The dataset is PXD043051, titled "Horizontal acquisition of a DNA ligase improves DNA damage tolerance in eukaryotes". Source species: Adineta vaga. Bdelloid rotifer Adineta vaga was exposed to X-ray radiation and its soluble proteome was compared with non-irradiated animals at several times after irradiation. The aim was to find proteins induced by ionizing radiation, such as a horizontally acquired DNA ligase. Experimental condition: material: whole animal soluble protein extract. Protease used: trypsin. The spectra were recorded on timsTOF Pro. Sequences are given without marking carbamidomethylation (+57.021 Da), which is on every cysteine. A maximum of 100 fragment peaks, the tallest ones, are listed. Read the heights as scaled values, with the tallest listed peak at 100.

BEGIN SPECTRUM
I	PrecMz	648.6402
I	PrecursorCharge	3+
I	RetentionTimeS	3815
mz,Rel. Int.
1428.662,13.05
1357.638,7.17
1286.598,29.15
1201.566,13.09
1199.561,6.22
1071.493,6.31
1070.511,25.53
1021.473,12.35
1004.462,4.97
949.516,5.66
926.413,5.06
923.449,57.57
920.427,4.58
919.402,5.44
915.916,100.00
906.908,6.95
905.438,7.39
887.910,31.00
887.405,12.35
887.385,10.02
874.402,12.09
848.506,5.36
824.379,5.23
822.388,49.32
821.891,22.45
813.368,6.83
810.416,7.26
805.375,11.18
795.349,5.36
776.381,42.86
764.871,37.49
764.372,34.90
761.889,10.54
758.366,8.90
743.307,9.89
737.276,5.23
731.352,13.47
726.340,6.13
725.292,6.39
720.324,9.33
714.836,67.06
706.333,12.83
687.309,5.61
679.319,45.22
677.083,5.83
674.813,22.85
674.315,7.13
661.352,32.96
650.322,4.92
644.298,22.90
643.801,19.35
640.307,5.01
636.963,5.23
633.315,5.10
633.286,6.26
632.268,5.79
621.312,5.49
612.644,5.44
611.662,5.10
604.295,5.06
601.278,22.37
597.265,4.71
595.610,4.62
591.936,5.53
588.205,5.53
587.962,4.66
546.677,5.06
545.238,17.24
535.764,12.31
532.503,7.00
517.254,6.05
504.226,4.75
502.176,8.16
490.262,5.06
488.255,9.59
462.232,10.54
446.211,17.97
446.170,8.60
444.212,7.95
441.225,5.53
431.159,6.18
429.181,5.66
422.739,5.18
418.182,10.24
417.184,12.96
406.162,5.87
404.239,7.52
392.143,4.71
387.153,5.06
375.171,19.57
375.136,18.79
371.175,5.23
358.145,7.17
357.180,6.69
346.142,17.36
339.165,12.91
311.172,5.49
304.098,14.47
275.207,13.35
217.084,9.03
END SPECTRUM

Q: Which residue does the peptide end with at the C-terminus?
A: That is lysine (K).

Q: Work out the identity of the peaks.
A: 275.207 -> y2 +KK, 661.352 -> y5 +EQE, 776.381 -> y6 +D, 923.449 -> y7 +F, 462.232 -> y7^2+, 1070.511 -> y8 +F, 535.764 -> y8^2+, 1199.561 -> y9 +E, 1286.598 -> y10 +S, 643.801 -> y10^2+, 1357.638 -> y11 +A, 679.319 -> y11^2+, 1428.662 -> y12 +A, 714.836 -> y12^2+, 764.372 -> y13^2+ +V, 821.891 -> y14^2+ +D, 887.405 -> y15^2+ +M, 591.936 -> y15^3+, 915.916 -> y16^2+ +G, 417.184 -> b4, 874.402 -> b9, 1021.473 -> b10 +F, 758.366 -> y6-H2O, 905.438 -> y7-H2O, 706.333 -> y12-NH3^2+, 813.368 -> y14-NH3^2+, 906.908 -> y16-H2O^2+, 640.307 -> b7-H2O, 217.084 -> internal SE, 304.098 -> internal GMD, 346.142 -> internal MDV, 357.180 -> internal DVAA, 387.153 -> internal EQE, 502.176 -> internal DEQE, 644.298 -> y10^2+ iso1, 764.871 -> y13^2+ iso1

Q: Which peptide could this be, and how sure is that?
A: IGMDVAASEFFDEQEKK, 0.99